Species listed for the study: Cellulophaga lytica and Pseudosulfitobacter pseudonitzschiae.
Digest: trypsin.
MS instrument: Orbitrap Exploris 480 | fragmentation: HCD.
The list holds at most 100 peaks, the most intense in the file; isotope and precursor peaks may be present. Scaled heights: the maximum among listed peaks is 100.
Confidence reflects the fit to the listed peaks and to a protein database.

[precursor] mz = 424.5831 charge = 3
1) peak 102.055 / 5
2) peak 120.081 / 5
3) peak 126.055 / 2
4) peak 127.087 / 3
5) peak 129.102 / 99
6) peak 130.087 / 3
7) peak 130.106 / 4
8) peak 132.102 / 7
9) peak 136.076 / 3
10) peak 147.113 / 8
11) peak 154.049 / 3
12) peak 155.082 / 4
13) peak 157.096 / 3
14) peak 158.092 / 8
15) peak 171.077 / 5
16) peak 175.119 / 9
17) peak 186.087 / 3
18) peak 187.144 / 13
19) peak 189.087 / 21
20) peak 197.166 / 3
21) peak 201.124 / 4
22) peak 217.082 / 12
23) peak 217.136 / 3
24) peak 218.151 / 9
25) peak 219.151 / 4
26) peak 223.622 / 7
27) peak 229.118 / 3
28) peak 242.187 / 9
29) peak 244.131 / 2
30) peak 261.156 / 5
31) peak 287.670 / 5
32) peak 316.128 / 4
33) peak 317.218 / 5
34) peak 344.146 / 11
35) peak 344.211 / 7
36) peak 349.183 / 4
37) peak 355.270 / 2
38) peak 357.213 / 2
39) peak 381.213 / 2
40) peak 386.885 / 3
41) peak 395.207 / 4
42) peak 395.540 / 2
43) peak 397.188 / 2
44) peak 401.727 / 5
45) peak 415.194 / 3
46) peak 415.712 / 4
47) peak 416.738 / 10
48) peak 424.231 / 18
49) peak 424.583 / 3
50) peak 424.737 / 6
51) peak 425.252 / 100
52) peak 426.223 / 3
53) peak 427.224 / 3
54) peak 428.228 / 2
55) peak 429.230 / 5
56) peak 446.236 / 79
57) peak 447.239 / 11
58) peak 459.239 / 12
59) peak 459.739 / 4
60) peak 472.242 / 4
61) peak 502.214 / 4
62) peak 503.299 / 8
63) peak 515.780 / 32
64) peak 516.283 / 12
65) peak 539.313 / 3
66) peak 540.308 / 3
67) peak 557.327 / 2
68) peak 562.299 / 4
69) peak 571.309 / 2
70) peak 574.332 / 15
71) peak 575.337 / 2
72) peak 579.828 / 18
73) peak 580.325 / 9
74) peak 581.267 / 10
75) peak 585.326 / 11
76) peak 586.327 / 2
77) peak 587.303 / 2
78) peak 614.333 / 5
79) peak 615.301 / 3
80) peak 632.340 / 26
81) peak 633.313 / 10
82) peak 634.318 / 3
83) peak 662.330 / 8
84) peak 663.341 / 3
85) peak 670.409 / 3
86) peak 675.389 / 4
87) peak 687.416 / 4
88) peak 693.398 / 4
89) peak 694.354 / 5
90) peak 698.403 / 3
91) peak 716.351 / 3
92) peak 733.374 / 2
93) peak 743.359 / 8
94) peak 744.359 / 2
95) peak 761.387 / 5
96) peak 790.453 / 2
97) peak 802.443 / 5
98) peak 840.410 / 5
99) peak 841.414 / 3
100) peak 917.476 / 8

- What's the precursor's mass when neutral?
  A neutral mass of 1270.727 Da follows from (m/z − 1.00728) × 3.

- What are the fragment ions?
  y1 = 175.119, y3 = 349.183, y4 = 446.236, y4++ = 223.622, y5 = 574.332, y5++ = 287.670, y6 = 687.416, y6++ = 344.211, y7 = 802.443, y7++ = 401.727, y8 = 917.476, y8++ = 459.239, y9++ = 515.780, y10++ = 579.828, y10+++ = 386.885, b2 = 242.187, b3 = 355.270, b5 = 585.326, b6 = 698.403, y1-NH3 = 158.092, y4-H2O = 428.228, y10-NH3++ = 571.309, b10-H2O++ = 540.308, a5 = 557.327, a6 = 670.409, prec+++ = 424.583, int IDD = 344.146, int KID = 357.213, int KIDD = 472.242, y4 13C = 447.239, y8++ 13C = 459.739, y9++ 13C = 516.283, y5 13C = 575.337, y10++ 13C = 580.325, b5 13C = 586.327

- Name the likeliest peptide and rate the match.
  LKIDDIKPSSR (near certain, 99%)